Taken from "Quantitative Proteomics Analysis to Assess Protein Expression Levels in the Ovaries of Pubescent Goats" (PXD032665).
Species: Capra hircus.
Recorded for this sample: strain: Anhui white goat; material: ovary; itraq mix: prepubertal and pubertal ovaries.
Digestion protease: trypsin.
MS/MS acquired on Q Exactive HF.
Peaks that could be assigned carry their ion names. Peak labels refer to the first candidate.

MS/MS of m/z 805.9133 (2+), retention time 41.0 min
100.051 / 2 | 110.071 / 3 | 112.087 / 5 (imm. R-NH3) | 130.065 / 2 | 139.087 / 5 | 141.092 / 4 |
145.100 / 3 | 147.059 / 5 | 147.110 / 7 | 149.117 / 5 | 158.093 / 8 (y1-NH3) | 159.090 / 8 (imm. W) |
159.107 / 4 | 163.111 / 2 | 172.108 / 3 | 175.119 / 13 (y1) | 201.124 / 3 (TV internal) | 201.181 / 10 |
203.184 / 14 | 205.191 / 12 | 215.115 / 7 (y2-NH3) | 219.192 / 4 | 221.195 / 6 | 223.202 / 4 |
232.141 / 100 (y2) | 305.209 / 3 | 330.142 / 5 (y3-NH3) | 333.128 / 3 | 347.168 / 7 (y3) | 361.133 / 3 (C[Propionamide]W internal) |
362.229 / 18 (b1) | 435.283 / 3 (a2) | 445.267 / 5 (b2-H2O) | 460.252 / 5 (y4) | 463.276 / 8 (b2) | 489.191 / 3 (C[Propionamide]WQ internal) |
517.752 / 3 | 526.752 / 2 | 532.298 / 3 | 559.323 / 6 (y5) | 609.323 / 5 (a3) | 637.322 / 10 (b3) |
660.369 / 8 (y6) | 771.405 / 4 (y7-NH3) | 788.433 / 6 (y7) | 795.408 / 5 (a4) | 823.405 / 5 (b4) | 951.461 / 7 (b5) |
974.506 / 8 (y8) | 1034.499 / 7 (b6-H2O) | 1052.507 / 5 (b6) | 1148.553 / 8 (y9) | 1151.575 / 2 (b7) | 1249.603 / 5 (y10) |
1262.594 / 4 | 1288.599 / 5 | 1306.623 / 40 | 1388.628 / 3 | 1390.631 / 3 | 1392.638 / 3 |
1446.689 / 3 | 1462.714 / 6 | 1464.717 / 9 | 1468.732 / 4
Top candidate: [iTRAQ8plex]-GTC[Propionamide]WQTVIDGR
Conf.: highly likely, 90%
Modifications: an iTRAQ 8-plex tag on the N-terminus and propionamide on C3
Formula: C62[13C]7H111N20[15N]O21S
Calculated monoisotopic mass: 1609.8189 Da
Error: -4.3 ppm
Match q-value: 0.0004
Measured neutral mass: 1609.812 Da
Residues the ladder does not order: none